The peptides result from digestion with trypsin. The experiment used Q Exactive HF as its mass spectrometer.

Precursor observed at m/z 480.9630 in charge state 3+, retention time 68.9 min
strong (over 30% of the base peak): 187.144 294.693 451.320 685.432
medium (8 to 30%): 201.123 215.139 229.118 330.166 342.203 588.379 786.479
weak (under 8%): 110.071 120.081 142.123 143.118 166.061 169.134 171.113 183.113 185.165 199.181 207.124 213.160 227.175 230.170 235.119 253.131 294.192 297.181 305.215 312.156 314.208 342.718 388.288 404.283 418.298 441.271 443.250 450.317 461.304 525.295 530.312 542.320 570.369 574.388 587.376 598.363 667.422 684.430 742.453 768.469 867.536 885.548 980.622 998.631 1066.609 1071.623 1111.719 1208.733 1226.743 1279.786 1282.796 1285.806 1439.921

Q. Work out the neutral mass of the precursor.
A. Neutral mass: 1439.867 Da; formula: (m/z − 1.00728) × 3.

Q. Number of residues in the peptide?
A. Number of residues: 10.

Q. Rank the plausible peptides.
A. TLDLLVTPHK(+304.21) (99%)

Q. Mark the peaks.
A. Imm-H (110.071) | internal-VT-H2O (183.113) | internal-LV-CO (185.165) | a2 (187.144) | internal-LL-CO (199.181) | internal-VT (201.123) | internal-PH-CO (207.124) | internal-LV (213.160) | b2 (215.139) | internal-LL (227.175) | internal-LD (229.118) | internal-PH (235.119) | y2^2+ (294.693) | whole tag (305.215) | b3-H2O (312.156) | internal-LVT (314.208) | b3 (330.166) | internal-LDL (342.203) | internal-DLLV (441.271) | b4 (443.250) | y1 (451.320) | y2-H2O (570.369) | y2 (588.379) | y3-H2O (667.422) | y3 (685.432) | y4-H2O (768.469) | y4 (786.479) | y5-H2O (867.536) | y5 (885.548) | y6-H2O (980.622) | y6 (998.631) | y7 (1111.719) | y8-H2O (1208.733) | y8 (1226.743)

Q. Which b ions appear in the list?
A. b2, b3 and b4.